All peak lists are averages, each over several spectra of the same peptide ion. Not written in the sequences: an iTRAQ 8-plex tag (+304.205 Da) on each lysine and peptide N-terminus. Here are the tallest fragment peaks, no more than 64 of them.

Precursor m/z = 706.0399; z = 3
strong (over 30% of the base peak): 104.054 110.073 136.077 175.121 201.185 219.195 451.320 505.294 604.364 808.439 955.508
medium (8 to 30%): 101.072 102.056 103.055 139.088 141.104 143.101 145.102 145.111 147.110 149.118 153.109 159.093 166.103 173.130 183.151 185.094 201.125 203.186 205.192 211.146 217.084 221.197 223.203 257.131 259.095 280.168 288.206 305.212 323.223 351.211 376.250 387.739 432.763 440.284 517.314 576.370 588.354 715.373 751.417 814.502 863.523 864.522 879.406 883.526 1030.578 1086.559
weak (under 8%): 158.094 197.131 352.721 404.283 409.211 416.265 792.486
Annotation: y1 = 175.121, y2 = 288.206, y3 = 416.265, y4 = 517.314, y5 = 588.354, y6 = 751.417, y7 = 808.439, y8 = 955.508, y9 = 1086.559, b1 = 376.250, b2 = 505.294, b3 = 604.364, b5 = 814.502, b7 = 1030.578, y1-NH3 = 158.094, b6-H2O = 883.526, a3 = 576.370, int LS-CO = 173.130, int PL-CO = 183.151, int VP = 197.131, int LS = 201.125, int PL = 211.146, int SE = 217.084, imm. Q = 101.072, imm. E = 102.056, imm. M = 104.054, imm. Y = 136.077, cleaved tag = 305.212
Peptide: AEVPLSEMFGYATQLR
Confidence: near certain, 99%
Alternative assignments: -
Monoisotopic mass: 2115.0977 Da; Explained intensity: 54%

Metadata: The sample under study is from Escherichia coli. Fragmentation type: HCD.